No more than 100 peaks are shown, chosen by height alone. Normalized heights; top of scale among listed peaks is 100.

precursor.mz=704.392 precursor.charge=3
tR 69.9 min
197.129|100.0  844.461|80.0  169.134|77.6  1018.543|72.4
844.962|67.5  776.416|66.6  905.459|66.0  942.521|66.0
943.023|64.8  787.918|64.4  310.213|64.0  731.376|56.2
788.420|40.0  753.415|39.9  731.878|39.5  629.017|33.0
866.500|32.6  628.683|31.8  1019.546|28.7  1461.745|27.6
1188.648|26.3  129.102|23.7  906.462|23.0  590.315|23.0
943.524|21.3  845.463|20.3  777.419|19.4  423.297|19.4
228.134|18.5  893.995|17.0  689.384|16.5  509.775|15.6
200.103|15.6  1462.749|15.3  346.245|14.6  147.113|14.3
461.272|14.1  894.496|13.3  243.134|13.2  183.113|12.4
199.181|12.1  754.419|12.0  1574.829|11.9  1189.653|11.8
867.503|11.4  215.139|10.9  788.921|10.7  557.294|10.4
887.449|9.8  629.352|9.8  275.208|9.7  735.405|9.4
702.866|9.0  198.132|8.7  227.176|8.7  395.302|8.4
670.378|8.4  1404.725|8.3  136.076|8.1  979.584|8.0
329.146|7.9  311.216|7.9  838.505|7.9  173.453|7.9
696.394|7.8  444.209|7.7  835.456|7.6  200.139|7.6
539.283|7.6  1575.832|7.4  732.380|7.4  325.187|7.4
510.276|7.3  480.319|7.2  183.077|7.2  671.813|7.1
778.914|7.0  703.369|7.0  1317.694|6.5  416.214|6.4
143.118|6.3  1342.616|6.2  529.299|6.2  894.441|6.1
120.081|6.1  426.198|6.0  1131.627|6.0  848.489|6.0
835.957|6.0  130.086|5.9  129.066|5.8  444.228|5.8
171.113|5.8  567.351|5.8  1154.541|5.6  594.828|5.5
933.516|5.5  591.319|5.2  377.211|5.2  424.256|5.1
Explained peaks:
129.066	b_2
129.102	y_1-H2O
130.086	y_1-NH3
143.118	int(LG-CO)
147.113	y_1
169.134	int(VP-CO)
171.113	int(LG)
197.129	int(VP)
198.132	int(VP) 13C
199.181	int(IL-CO)
200.139	a_3
215.139	int(LE-CO)
227.176	int(IL)
228.134	b_3
243.134	int(LE)
275.208	y_2
310.213	int(PVI)
311.216	int(PVI) 13C
325.187	b_4
346.245	y_3
423.297	int(PVIL)
424.256	b_5
444.209	int(EDAK)
444.228	y_8-H2O++
461.272	y_4
480.319	int(PVILG)
509.775	y_9++
510.276	y_9++ 13C
567.351	int(PVILGS)
590.315	y_5
591.319	y_5 13C
594.828	y_11++
628.683	y_18+++
629.017	y_18+++ 13C
629.352	y_18+++ 13C2
689.384	y_6
731.376	y_14++
731.878	y_14++ 13C
732.380	y_14++ 13C2
776.416	y_7
777.419	y_7 13C
778.914	y_15-H2O++
787.918	y_15++
788.420	y_15++ 13C
788.921	y_15++ 13C2
835.456	y_16-H2O++
835.957	y_16-H2O++ 13C
844.461	y_16++
844.962	y_16++ 13C
845.463	y_16++ 13C2
887.449	y_8-H2O
893.995	y_17++
894.496	y_17++ 13C
905.459	y_8
906.462	y_8 13C
933.516	y_18-H2O++
942.521	y_18++
943.023	y_18++ 13C
943.524	y_18++ 13C2
1018.543	y_9
1019.546	y_9 13C
1131.627	y_10
1188.648	y_11
1189.653	y_11 13C
1317.694	y_12
1404.725	y_13
1461.745	y_14
1462.749	y_14 13C
1574.829	y_15
1575.832	y_15 13C
Peptide call: AGVPVILGSEGILESVEDAKK (99%)
Modified residues: none; Matched intensity: 85%; Bond coverage: 19 of 20; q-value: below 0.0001; Organism: Sulfurospirillum multivorans; Measured neutral mass: 2110.154 Da; Residues the ladder does not order: A1-G2

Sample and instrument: Organisms in this study: Sulfurospirillum multivorans and Sulfurospirillum cavolei NBRC 109482. Proteomics of Sulfurospirillum multivorans and Sulfurospirillum cavolei to study fermentative hydrogen production. Cells were grown on pyruvate alone (fermentation) or pyruvate with fumarate as electron acceptor (respiration), and their proteomes were compared to identify the hydrogenase and enzymes involved in fermentation. Protein cleavage by trypsin. Instrument: Orbitrap Fusion (fragmentation by HCD).